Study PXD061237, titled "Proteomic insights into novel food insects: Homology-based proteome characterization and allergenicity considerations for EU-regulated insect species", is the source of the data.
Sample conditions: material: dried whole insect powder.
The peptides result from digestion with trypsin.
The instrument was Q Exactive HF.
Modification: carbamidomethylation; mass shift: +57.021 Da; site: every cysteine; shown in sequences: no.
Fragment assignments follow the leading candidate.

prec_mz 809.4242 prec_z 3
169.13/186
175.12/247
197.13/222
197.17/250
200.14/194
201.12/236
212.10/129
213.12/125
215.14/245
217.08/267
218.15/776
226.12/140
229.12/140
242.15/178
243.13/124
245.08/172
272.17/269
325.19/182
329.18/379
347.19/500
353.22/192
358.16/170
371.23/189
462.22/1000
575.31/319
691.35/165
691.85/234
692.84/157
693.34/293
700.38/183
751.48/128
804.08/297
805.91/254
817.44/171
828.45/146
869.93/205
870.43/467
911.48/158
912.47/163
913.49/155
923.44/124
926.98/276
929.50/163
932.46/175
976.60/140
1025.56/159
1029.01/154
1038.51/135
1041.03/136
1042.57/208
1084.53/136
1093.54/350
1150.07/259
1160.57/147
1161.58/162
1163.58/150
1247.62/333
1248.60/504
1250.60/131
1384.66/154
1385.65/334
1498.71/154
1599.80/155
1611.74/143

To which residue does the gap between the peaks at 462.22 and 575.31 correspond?
The gap equals 113.09 and corresponds to leucine or isoleucine (L/I), which has a residue mass of 113.08.

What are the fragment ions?
218.15 = y2; 347.19 = y3; 462.22 = y4; 575.31 = y5; 817.44 = y7; 932.46 = y8; 1160.57 = y10; 1384.66 = y12; 692.84 = y12++; 371.23 = b3; 700.38 = b6; 828.45 = b7; 929.50 = b8; 1042.57 = b9; 691.35 = b12++; 869.93 = b15++; 200.14 = y2-H2O; 201.12 = y2-NH3; 329.18 = y3-H2O; 1084.53 = y19-NH3++; 353.22 = b3-H2O; 912.47 = b8-NH3; 1025.56 = b9-NH3; 197.13 = int(TL-H2O); 215.14 = int(TL); 217.08 = int(ES); 229.12 = int(DL); 242.15 = int(LQ); 243.13 = int(LE); 245.08 = int(DE); 358.16 = int(LDE); 691.85 = b12++ isotope; 1161.58 = y10 isotope

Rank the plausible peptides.
KLESELQTLHSDLDELLN[+0.9840]EAK
Est. probability: 0.99

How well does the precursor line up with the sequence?
Error +11.7 ppm vs. calculated m/z 809.4147.

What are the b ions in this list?
b3, b6, b7, b8, b9, b12 and b15.

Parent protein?
Myosin heavy chain isoform L (Mhc, A0A1B1NJ80, Locusta migratoria), residues 1736 to 1756 (not unique: other genes encoding it, 1).